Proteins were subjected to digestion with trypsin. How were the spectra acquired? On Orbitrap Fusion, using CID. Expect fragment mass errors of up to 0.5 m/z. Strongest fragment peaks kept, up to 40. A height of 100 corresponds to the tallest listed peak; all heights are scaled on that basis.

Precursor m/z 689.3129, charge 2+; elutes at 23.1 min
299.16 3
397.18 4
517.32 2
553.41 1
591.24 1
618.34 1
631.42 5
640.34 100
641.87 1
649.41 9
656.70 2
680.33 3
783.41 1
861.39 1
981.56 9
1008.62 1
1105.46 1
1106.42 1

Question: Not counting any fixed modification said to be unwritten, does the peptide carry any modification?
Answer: Yes, it bears a TMT 6/10/11-plex tag on the N-terminus and phosphorylation on S1.

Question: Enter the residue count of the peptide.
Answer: It contains 9 residues.

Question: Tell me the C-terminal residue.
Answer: R, arginine.

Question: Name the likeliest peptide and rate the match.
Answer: [+229.1629]-S[+79.9663]PTHEMNPR, confident, 99%

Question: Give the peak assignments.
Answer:
397.18 → b1
517.32 → y4
640.34 → prec-H3PO4++
680.33 → prec-H2O++
861.39 → b5
981.56 → y8
1008.62 → b7-H3PO4
1106.42 → b7

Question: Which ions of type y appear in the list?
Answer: y4 and y8.

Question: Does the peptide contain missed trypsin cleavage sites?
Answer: The peptide contains none.